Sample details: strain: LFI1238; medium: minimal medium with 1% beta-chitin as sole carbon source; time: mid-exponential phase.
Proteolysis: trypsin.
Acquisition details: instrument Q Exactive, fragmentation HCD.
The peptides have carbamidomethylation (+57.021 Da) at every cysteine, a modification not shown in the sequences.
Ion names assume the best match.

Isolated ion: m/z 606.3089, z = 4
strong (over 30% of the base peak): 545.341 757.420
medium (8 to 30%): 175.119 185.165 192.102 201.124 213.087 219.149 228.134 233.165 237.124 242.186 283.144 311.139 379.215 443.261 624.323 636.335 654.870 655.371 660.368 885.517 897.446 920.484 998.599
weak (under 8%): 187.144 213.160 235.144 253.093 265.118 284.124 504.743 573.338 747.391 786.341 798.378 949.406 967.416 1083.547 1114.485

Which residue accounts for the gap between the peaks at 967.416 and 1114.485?
Gap of 147.069 observed, consistent with residue mass 147.068 for phenylalanine (F).

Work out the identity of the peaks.
175.119 = y1, 201.124 = int. SL, 213.087 = int. PD, 237.124 = a2, 242.186 = int. LK, 253.093 = int. DH, 265.118 = b2, 283.144 = int. YF-CO, 311.139 = int. YF, 379.215 = y7^2, 443.261 = y8^2, 545.341 = y5, 573.338 = y10^2, 654.870 = y11^2, 655.371 = y11^2+i, 660.368 = y6, 757.420 = y7, 786.341 = b7-H2O, 885.517 = y8, 949.406 = b8-H2O, 967.416 = b8, 998.599 = y9, 1114.485 = b9

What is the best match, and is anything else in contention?
1. YTIDHSSYFYFLKPDGSLIR | firm, 99%
Looks chimeric with: AVALHADLEYVLVQVEAHGEQK [z=4] - 798.378 = y7, 897.446 = y8, 920.484 = b9, 1083.547 = b10